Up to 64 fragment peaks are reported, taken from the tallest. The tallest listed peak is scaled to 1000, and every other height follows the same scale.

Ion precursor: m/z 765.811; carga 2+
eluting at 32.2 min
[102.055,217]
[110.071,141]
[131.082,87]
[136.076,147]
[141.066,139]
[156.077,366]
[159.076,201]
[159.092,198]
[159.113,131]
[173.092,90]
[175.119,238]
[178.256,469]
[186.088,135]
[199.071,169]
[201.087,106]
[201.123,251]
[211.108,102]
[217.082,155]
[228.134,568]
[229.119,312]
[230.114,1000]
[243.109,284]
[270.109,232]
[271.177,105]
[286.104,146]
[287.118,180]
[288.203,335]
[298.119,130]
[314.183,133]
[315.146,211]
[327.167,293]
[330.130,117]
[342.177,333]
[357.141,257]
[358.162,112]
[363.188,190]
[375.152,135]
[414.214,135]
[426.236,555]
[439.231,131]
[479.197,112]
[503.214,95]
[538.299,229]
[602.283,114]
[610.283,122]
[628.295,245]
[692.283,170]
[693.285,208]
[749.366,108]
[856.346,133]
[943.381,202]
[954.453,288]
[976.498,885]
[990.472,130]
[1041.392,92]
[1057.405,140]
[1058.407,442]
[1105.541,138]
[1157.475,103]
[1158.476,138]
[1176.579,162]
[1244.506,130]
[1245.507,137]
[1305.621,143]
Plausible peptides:
  ASESVDSYGNSFMH	probable, 90%
Modified residues: none
Formula: C64H91N17O25S
Intensity explained: 19%
Precursor neutral mass: 1529.607 Da
Cleavage: one end was not made by the enzyme
Peak labels: 156.077 (y1) | 357.141 (b4-H2O) | 270.109 (b3-H2O) | 102.055 (E immonium) | 159.076 (b2) | 287.118 (y2) | 692.283 (y6) | 136.076 (Y immonium) | 110.071 (H immonium) | 1057.405 (y9) | 141.066 (b2-H2O) | 1245.507 (b12 iso1) | 375.152 (b4) | 1244.506 (b12) | 131.082 (a2)

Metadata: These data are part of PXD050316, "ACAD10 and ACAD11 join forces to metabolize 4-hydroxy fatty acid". Species: Homo sapiens. Recorded for this sample: material: cell lysate affinity pull-down; extract: anti-HA pull-down. Cleavage enzyme: trypsin. Fragmentation was carried out by HCD, with Orbitrap Fusion Lumos as the instrument.